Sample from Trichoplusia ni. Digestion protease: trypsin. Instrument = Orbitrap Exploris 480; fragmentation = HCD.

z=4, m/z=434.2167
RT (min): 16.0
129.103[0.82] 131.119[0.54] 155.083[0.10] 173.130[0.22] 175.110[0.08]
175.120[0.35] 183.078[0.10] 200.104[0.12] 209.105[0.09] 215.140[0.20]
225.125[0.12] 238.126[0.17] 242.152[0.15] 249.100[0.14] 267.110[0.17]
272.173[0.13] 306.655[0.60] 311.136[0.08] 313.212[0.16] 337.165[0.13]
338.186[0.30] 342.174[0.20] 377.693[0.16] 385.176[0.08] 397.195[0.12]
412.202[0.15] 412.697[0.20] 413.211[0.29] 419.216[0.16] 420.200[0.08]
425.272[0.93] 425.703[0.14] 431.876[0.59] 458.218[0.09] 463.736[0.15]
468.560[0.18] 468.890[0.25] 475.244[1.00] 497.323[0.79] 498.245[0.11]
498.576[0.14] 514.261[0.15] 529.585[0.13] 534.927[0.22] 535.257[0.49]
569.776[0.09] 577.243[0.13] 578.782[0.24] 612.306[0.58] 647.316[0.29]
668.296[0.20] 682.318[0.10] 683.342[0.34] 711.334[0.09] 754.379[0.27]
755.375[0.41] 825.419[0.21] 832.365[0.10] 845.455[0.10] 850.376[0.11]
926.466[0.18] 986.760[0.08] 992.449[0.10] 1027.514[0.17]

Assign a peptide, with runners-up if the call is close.
LQAQHETTAAAHHYR
Confidence: very high, 99%
Also possible: none found

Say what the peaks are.
475.244 y3, 306.655 y4²⁺, 431.876 y11³⁺, 612.306 y4, 175.120 y1, 683.342 y5, 338.186 y2, 647.316 y11²⁺, 413.211 y7²⁺, 754.379 y6, 578.782 y10²⁺, 825.419 y7, 342.174 y5²⁺, 926.466 y8, 1027.514 y9, 267.110 internal-HE, 238.126 y3²⁺, 377.693 y6²⁺, 514.261 y9²⁺, 242.152 b2, 463.736 y8²⁺, 249.100 internal-HE-H2O, 498.576 y13³⁺+i, 337.165 internal-AQH, 225.125 b2-NH3, 200.104 internal-QA, 498.245 y13³⁺, 569.776 y10-H2O²⁺, 458.218 y3-NH3, 209.105 internal-AH

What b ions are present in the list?
b2.

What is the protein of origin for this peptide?
E3 ubiquitin-protein ligase (LOC113498820, A0A7E5W2M6), residues 1314 to 1328.

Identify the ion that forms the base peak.
The ion y3 gives the peak at m/z 475.244; it corresponds to the last 3 residues (HYR), charge 1+.

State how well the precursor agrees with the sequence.
m/z (calc) = 434.2171; error = -1.0 ppm.